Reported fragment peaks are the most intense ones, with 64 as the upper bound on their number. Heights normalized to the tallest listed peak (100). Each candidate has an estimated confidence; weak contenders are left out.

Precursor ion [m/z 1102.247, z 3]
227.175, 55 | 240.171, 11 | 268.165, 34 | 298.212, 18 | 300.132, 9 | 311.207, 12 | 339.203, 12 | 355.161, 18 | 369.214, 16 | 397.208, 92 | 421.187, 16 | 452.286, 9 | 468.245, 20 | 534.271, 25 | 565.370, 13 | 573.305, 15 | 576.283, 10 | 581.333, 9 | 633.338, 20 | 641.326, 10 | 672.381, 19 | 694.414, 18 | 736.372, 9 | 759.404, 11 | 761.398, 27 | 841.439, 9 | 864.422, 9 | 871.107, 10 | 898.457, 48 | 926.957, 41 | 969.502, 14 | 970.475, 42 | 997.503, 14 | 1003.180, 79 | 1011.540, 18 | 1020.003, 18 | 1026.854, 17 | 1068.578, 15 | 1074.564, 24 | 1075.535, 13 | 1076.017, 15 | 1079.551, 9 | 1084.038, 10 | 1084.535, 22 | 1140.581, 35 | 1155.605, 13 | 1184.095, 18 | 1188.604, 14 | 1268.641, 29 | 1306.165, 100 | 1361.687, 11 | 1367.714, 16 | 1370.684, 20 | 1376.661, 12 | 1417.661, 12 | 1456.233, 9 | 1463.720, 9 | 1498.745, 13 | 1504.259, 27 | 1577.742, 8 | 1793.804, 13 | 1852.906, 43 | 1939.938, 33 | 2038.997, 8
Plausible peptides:
#1 ILAPGIEPFSLQVSPQEMVQEIHQVLMDR	highly likely
Matched intensity: 68%; Cleavages seen: 20 of 28; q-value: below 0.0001; Precursor neutral mass: 3303.719 Da; Stretches of unproven order: P4-G5, P8-F9, S10-L11, P15-E17, M27-R29
Ion assignments:
  421.19 y3
  534.27 y4
  633.34 y5
  761.40 y6
  898.46 y7
  1011.54 y8
  1140.58 y9
  1268.64 y10
  1367.71 y11
  1498.75 y12
  1852.91 y15
  926.96 y15++
  1939.94 y16
  970.48 y16++
  2039.00 y17
  1020.00 y17++
  1084.04 y18++
  1184.10 y20++
  1306.17 y22++
  1370.68 y23++
  1504.26 y26++
  1026.85 y27+++
  227.18 b2
  298.21 b3
  452.29 b5
  565.37 b6
  694.41 b7
  268.17 internal-PGI
  339.20 internal-LAPG
  355.16 internal-PQE
  397.21 internal-PGIE
  573.31 internal-PFSLQ
  641.33 internal-PGIEPF
  1084.54 y18++ isotope

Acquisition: The study covers Homo sapiens and Mus musculus. The sample was digested using trypsin. Instrument used: Q Exactive.